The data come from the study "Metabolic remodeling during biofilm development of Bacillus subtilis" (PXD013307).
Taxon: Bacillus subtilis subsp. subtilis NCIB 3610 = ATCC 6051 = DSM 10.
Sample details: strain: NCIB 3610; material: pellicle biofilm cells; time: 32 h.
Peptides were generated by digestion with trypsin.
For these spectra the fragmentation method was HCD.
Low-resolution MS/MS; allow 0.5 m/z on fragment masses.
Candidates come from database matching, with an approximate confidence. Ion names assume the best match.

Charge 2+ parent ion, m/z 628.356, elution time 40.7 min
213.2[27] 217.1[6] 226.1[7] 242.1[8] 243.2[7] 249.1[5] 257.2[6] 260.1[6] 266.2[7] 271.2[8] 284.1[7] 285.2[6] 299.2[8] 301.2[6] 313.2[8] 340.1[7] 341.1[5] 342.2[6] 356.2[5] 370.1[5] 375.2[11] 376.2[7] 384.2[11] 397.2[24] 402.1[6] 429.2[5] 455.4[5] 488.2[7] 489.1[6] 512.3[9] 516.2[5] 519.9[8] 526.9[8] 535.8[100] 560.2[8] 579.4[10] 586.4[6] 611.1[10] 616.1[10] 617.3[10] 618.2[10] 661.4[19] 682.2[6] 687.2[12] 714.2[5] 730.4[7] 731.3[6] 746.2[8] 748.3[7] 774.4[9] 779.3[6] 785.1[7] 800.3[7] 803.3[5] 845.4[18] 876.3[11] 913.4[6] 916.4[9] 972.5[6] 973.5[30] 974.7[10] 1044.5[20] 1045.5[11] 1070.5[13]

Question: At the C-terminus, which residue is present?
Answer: Residue: arginine (R).

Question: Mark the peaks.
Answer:
266.2	b3-H2O
284.1	b3
313.2	a4
375.2	y3
384.2	a5
488.2	y4
535.8	y10++
617.3	y5
730.4	y6
972.5	y9

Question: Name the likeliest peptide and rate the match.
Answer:
#1 VSPGANLELLSR (prob. 99%)